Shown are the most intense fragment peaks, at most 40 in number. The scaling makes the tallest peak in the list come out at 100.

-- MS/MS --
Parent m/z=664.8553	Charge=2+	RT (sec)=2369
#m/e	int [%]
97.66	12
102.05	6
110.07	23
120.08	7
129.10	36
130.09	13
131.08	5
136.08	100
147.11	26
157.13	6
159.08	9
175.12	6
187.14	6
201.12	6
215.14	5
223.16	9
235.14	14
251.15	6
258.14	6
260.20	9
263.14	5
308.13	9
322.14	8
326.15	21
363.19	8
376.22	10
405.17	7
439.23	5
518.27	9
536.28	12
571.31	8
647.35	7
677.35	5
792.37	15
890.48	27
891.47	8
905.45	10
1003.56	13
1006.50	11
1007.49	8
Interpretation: TSHITVVVESQ[+0.9840]K
Estimated probability: 85%
Other possibilities: something else (confidence 15%)
Modifications: deamidation on Q11; Elemental formula: C57H97N15O21; Error: -1.7 ppm; Matched intensity: 37%
Fragment ions: 129.10 (y(1)-H2O) | 890.48 (y(8)) | 147.11 (y(1)) | 110.07 (imm(H)) | 326.15 (b(3)) | 130.09 (y(1)-NH3) | 1003.56 (y(9)) | 308.13 (b(3)-H2O) | 363.19 (y(3)) | 102.05 (imm(E)) | 258.14 (y(2)-H2O) | 439.23 (b(4))

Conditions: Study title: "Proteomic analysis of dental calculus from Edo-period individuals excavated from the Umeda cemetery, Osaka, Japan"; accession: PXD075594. Sample details: organism: Homo sapiens; material: dental calculus (archaeological). Cleaved with trypsin. The instrument in this experiment was Q Exactive Plus; ions were fragmented by HCD.